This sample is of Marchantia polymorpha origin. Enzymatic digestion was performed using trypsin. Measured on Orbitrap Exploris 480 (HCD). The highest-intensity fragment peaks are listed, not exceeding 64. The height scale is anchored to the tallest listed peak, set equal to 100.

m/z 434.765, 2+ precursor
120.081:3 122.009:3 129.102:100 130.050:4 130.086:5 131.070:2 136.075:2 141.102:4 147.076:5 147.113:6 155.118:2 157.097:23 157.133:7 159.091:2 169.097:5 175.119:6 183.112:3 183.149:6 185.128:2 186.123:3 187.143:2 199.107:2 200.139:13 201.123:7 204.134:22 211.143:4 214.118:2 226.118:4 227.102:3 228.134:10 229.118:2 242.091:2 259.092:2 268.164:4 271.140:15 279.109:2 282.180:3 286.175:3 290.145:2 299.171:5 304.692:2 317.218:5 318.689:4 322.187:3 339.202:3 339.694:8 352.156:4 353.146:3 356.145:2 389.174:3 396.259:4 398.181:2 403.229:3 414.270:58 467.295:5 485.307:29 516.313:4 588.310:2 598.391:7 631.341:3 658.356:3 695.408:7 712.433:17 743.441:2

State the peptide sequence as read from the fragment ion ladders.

The precursor ion at m/z 434.765 carries charge 2+, so its neutral mass is 867.515 Da.

Reading the y ions from the C-terminus, with water plus a proton (19.018) as the start:
y1 147.113: +128.095 = K
y2 204.134: +57.021 = G
y3 317.218: +113.084 = L/I
y4 414.270: +97.052 = P
y5 485.307: +71.037 = A
y6 598.391: +113.084 = L/I
y7 712.433: +114.042 = N
Subtracting the last y ion from MH+: 156.09 = a gap (could be R, or G + V, in either order)

Stepping through the b ions from the N-terminus, beginning from a proton (1.007):
b? 157.097: +156.090 = a gap (could be R, or G + V, in either order)
b? 271.140: +114.043 = N

What the steps support is <156.090>NLAPLGK; they leave the rest open. Leu and Ile weigh the same, so both are written L.

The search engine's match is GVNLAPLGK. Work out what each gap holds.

156.090 = GV (calculated 156.090)
Whole peptide: calculated 867.518 Da, measured 867.515.

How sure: 0.99
Interpreted peaks: y1 = 147.113 | y2 = 204.134 | y3 = 317.218 | y4 = 414.270 | y5 = 485.307 | y6 = 598.391 | y7 = 712.433 | b2 = 157.097 | b3 = 271.140 | y1-NH3 = 130.086 | y2-H2O = 186.123 | y4-H2O = 396.259 | y7-NH3 = 695.408 | a2 = 129.102 | internal-AP-CO = 141.102 | internal-LA-CO = 157.133 | internal-AP = 169.097 | internal-PL-CO = 183.149 | internal-LA = 185.128 | internal-NL-CO = 200.139 | internal-PL = 211.143 | internal-VN = 214.118 | internal-NL = 228.134 | internal-PLG = 268.164 | internal-LAP = 282.180 | internal-NLA = 299.171 | internal-APLG = 339.202